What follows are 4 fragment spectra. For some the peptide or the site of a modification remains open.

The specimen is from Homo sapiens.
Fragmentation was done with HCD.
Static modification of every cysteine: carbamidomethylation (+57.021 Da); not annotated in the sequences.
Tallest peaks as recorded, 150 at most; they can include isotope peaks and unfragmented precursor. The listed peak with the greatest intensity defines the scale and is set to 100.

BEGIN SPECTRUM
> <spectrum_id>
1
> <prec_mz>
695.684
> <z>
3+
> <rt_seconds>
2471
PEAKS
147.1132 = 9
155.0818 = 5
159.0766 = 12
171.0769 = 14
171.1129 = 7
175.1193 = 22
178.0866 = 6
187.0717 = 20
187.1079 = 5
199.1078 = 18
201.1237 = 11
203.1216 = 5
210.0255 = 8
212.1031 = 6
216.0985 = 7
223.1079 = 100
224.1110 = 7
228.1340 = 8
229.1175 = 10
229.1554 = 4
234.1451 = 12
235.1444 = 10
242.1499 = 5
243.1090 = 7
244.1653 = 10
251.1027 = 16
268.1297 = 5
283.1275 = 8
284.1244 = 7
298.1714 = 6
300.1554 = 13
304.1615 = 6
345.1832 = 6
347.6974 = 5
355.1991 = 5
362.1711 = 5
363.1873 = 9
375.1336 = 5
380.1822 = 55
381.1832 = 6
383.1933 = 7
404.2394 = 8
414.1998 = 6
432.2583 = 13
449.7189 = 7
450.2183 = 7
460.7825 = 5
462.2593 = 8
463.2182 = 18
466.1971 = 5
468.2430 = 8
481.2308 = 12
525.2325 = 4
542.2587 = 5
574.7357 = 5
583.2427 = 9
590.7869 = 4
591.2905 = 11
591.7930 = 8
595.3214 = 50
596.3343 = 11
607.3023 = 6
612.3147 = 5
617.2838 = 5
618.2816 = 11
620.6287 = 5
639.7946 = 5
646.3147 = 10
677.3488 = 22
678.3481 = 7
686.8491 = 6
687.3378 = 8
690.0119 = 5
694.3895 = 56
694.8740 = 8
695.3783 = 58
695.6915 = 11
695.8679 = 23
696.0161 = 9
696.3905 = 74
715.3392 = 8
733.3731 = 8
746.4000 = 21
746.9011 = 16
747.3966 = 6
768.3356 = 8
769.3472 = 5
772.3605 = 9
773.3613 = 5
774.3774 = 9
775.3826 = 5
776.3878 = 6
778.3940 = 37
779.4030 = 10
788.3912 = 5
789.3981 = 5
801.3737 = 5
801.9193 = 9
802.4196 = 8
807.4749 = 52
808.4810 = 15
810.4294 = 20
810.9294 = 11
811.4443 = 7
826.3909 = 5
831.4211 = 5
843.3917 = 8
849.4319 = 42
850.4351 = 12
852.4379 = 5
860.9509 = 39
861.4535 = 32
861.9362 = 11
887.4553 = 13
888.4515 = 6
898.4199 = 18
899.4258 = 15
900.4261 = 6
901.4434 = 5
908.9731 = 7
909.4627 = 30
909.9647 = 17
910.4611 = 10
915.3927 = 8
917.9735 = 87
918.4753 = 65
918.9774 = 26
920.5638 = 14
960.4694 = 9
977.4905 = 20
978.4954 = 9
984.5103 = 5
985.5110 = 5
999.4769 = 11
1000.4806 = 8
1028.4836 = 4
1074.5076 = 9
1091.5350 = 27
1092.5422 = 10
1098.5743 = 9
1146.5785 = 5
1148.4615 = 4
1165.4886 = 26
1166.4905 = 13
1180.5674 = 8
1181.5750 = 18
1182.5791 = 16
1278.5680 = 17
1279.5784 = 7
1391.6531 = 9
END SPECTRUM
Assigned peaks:
| m/z | ion |
|---|---|
| 175.12 | y(1) |
| 304.16 | y(2) |
| 432.26 | y(3) |
| 595.32 | y(4) |
| 347.70 | y(5)^2 |
| 807.47 | y(6) |
| 404.24 | y(6)^2 |
| 920.56 | y(7) |
| 460.78 | y(7)^2 |
| 746.40 | y(12)^2 |
| 810.43 | y(13)^2 |
| 860.95 | y(14)^2 |
| 917.97 | y(15)^2 |
| 612.31 | y(15)^3 |
| 251.10 | b(2) |
| 466.20 | b(4) |
| 1165.49 | b(10) |
| 583.24 | b(10)^2 |
| 1278.57 | b(11) |
| 639.79 | b(11)^2 |
| 1391.65 | b(12) |
| 801.92 | y(13)-17^2 |
| 852.44 | y(14)-17^2 |
| 908.97 | y(15)-18^2 |
| 909.46 | y(15)-17^2 |
| 1148.46 | b(10)-17 |
| 574.74 | b(10)-17^2 |
| 223.11 | a(2) |
| 690.01 | precursor-17^3 |
| 216.10 | internal NT |
| 224.11 | a(2) isotope |
| 746.90 | y(12)^2 isotope |
| 747.40 | y(12)^2 2nd isotope |
| 802.42 | y(13)-17^2 isotope |
| 808.48 | y(6) isotope |
| 810.93 | y(13)^2 isotope |
| 861.45 | y(14)^2 isotope |
| 909.96 | y(15)-17^2 isotope |
| 910.46 | y(15)-17^2 2nd isotope |
| 918.48 | y(15)^2 isotope |
| 918.98 | y(15)^2 2nd isotope |
| 1166.49 | b(10) isotope |
| 1279.58 | b(11) isotope |
Proposed sequence: SYNTQGRDNELLVYKER
Confidence: confident
Competing matches: none close
Mods: none | Monoisotopic mass: 2084.0287 Da | Intensity explained: 41% | Bond coverage: 11 of 16 | Protein match: Serum amyloid P-component (APCS, P02743) | Position in protein: 70-86 | Taxon: Homo sapiens | Order not shown by the fragments: S1-Y2, G6-E10

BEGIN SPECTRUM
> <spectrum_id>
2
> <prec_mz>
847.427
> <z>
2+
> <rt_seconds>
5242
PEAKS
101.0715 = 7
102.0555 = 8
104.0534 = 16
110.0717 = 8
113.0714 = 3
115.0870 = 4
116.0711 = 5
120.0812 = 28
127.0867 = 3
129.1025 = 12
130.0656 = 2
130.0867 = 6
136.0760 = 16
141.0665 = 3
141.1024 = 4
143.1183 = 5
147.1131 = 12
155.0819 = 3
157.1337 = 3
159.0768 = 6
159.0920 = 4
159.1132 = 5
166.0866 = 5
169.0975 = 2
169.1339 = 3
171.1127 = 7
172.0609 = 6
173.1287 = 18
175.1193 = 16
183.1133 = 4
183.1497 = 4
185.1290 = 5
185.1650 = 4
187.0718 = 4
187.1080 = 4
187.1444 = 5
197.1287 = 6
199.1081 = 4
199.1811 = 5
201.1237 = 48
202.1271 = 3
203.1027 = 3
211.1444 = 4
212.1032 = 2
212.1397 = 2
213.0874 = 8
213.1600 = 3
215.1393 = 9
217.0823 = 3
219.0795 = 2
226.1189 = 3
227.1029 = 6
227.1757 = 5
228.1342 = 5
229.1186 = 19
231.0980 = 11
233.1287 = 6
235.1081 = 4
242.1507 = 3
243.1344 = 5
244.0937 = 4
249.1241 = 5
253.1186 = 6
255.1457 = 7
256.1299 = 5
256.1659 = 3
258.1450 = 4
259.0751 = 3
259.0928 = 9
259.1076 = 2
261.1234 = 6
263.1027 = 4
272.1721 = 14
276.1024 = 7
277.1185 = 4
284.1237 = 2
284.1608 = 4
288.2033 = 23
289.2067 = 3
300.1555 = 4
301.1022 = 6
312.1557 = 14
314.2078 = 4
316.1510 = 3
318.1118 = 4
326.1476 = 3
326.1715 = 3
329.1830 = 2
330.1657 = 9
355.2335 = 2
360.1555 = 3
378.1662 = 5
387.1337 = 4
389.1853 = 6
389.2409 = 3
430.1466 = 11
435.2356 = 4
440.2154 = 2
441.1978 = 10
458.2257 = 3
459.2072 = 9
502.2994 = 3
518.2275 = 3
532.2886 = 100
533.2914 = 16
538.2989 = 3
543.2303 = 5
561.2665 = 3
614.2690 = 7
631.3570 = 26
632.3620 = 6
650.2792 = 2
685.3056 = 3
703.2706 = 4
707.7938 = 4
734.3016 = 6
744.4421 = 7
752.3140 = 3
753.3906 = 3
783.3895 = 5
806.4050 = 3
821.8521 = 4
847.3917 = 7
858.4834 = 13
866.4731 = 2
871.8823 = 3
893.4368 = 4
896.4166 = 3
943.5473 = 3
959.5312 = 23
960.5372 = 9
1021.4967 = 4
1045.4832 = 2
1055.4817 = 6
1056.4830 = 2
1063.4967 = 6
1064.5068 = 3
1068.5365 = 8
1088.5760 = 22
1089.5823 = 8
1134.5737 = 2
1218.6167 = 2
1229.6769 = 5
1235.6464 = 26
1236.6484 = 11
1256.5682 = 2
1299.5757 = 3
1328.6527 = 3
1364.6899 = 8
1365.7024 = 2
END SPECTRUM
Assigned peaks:
| m/z | ion |
|---|---|
| 175.12 | y(1) |
| 272.17 | y(2) |
| 435.24 | y(3) |
| 532.29 | y(4) |
| 631.36 | y(5) |
| 744.44 | y(6) |
| 858.48 | y(7) |
| 959.53 | y(8) |
| 1088.58 | y(9) |
| 1235.65 | y(10) |
| 1364.69 | y(11) |
| 229.12 | b(2) |
| 330.17 | b(3) |
| 459.21 | b(4) |
| 1063.50 | b(9) |
| 255.15 | y(2)-17 |
| 1218.62 | y(10)-17 |
| 312.16 | b(3)-18 |
| 441.20 | b(4)-18 |
| 1045.48 | b(9)-18 |
| 201.12 | a(2) |
| 169.13 | internal VP-28 |
| 185.17 | internal LV-28 |
| 187.14 | internal LT-28 |
| 197.13 | internal VP |
| 203.10 | internal TE-28 |
| 213.09 | internal TE-18 |
| 213.16 | internal LV |
| 215.14 | internal LT |
| 228.13 | internal NL |
| 231.10 | internal TE |
| 233.13 | internal PY-28 |
| 249.12 | internal EF-28 |
| 259.11 | internal EF-18 |
| 261.12 | internal PY |
| 277.12 | internal EF |
| 329.18 | internal TNL |
| 360.16 | internal TEF-18 |
| 378.17 | internal TEF |
| 458.23 | internal Q[+0.9840]TNL |
| 102.06 | imm E |
| 120.08 | imm F |
| 136.08 | imm Y |
| 202.13 | a(2) isotope |
| 533.29 | y(4) isotope |
| 632.36 | y(5) isotope |
| 960.54 | y(8) isotope |
| 1064.51 | b(9) isotope |
| 1089.58 | y(9) isotope |
| 1236.65 | y(10) isotope |
| 1365.70 | y(11) isotope |
Proposed sequence: DLTEFQ[+0.9840]TNLVPYPR
Confidence: confident
Competing matches: none close
Mods: deamidation on Q6 | Monoisotopic mass: 1692.8359 Da | Intensity explained: 56% | Bond coverage: 12 of 13 | Order not shown by the fragments: D1-L2

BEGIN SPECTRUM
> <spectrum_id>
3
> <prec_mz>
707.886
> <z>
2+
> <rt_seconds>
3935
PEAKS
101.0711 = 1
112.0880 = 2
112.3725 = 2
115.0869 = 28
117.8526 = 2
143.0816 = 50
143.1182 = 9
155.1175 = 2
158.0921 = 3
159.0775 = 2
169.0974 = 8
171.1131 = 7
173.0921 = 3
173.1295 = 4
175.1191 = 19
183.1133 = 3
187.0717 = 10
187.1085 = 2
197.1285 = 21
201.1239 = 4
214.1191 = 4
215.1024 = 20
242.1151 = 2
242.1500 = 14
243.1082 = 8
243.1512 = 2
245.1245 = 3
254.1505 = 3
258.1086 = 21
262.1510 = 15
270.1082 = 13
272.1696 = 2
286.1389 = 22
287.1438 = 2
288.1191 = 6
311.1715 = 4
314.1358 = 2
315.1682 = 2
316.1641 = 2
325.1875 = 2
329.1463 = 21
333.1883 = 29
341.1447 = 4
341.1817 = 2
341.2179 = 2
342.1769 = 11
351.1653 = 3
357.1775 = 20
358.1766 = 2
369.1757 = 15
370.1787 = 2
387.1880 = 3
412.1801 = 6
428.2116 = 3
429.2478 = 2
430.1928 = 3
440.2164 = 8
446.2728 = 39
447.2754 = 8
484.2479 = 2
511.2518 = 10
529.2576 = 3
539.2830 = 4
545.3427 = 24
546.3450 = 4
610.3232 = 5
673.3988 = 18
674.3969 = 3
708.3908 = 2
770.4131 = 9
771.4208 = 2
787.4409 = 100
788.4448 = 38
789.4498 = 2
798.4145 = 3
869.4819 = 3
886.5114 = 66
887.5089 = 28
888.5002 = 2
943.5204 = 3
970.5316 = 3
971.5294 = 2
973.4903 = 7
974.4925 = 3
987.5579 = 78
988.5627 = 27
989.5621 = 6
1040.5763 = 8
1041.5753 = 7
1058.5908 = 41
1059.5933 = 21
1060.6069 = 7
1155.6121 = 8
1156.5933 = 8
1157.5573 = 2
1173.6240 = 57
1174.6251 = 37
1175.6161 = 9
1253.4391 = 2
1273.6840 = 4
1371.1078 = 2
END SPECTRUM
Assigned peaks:
| m/z | ion |
|---|---|
| 175.12 | y(1) |
| 262.15 | y(2) |
| 333.19 | y(3) |
| 446.27 | y(4) |
| 545.34 | y(5) |
| 673.40 | y(6) |
| 787.44 | y(7) |
| 886.51 | y(8) |
| 987.56 | y(9) |
| 1058.59 | y(10) |
| 1173.62 | y(11) |
| 143.08 | b(2) |
| 242.15 | b(3) |
| 357.18 | b(4) |
| 428.21 | b(5) |
| 529.26 | b(6) |
| 158.09 | y(1)-17 |
| 245.12 | y(2)-17 |
| 316.16 | y(3)-17 |
| 429.25 | y(4)-17 |
| 770.41 | y(7)-17 |
| 869.48 | y(8)-17 |
| 970.53 | y(9)-17 |
| 1040.58 | y(10)-18 |
| 1155.61 | y(11)-18 |
| 1156.59 | y(11)-17 |
| 511.25 | b(6)-18 |
| 610.32 | b(7)-18 |
| 115.09 | a(2) |
| 143.12 | internal AV-28 |
| 159.08 | internal AS |
| 171.11 | internal AV |
| 173.09 | internal AT |
| 173.13 | internal TV-28 |
| 183.11 | internal TV-18 |
| 187.07 | internal DA |
| 187.11 | internal VD-28 |
| 201.12 | internal TV |
| 214.12 | internal VN |
| 215.10 | internal VD |
| 243.11 | internal NQ |
| 270.11 | internal DAT-18 |
| 286.14 | internal AVD |
| 288.12 | internal DAT |
| 315.17 | internal TVN |
| 341.22 | internal QVL |
| 342.18 | internal VNQ |
| 387.19 | internal VDAT |
| 101.07 | imm Q |
| 112.09 | imm R-17 |
| 243.15 | b(3) isotope |
| 287.14 | internal AVD isotope |
| 447.28 | y(4) isotope |
| 546.35 | y(5) isotope |
| 674.40 | y(6) isotope |
| 771.42 | y(7)-17 isotope |
| 788.44 | y(7) isotope |
| 789.45 | y(7) 2nd isotope |
| 887.51 | y(8) isotope |
| 971.53 | y(9)-17 isotope |
| 988.56 | y(9) isotope |
| 989.56 | y(9) 2nd isotope |
| 1041.58 | y(10)-18 isotope |
| 1059.59 | y(10) isotope |
| 1174.63 | y(11) isotope |
Proposed sequence: AAVDATVNQVLASR
Confidence: confident
Competing matches: none close
Mods: none | Monoisotopic mass: 1413.7576 Da | Intensity explained: 84% | Bond coverage: 12 of 13 | Protein match: Protein disulfide-isomerase A6 (PDIA6, Q15084) | Position in protein: 218-231 | Taxon: Homo sapiens | Order not shown by the fragments: none

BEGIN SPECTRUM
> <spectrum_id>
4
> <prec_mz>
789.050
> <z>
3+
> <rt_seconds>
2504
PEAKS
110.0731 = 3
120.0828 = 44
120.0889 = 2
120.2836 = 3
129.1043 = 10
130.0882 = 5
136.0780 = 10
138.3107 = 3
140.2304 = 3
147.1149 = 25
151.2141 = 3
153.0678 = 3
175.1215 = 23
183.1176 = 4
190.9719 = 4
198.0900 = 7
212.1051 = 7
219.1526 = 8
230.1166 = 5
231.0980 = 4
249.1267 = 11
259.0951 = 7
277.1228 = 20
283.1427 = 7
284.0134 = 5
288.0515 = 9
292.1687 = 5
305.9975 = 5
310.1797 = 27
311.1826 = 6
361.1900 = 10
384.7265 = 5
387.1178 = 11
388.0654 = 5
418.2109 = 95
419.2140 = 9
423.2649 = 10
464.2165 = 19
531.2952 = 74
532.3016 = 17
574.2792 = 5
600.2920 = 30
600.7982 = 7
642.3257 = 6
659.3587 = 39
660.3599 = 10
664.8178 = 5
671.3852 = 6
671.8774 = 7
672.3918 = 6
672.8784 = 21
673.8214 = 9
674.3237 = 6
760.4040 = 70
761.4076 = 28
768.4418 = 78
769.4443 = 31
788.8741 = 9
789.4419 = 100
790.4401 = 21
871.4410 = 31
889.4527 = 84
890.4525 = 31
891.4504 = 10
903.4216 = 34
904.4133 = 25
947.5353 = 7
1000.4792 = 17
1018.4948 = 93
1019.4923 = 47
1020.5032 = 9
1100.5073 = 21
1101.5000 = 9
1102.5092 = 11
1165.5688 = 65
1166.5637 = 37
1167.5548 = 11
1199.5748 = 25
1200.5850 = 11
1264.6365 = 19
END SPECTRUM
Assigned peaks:
| m/z | ion |
|---|---|
| 175.12 | y(1) |
| 361.19 | y(3) |
| 418.21 | y(4) |
| 531.30 | y(5) |
| 659.36 | y(6) |
| 760.40 | y(7) |
| 889.45 | y(8) |
| 1018.49 | y(9) |
| 1165.57 | y(10) |
| 1264.64 | y(11) |
| 642.33 | y(6)-17 |
| 871.44 | y(8)-18 |
| 1000.48 | y(9)-18 |
| 574.28 | y(10)-18^2 |
| 183.12 | b(2)-18 |
| 212.11 | internal TQ-18 |
| 230.12 | internal TQ |
| 249.13 | internal FE-28 |
| 259.10 | internal EE |
| 277.12 | internal FE |
| 120.08 | imm F |
| 419.21 | y(4) isotope |
| 532.30 | y(5) isotope |
| 660.36 | y(6) isotope |
| 761.41 | y(7) isotope |
| 890.45 | y(8) isotope |
| 891.45 | y(8) 2nd isotope |
| 1019.49 | y(9) isotope |
| 1020.50 | y(9) 2nd isotope |
| 1166.56 | y(10) isotope |
Proposed sequence: LSADVLGRCQVFEETQIGGER at M+1
Confidence: tentative
Competing matches: LSADVLGRCQ[+0.9840]VFEETQIGGER [doubtful]; LSADVLGR[+0.9840]CQVFEETQIGGER [doubtful]
Protein match: T-complex protein 1 subunit eta (CCT7, Q99832) | Position in protein: 337-357 | Taxon: Homo sapiens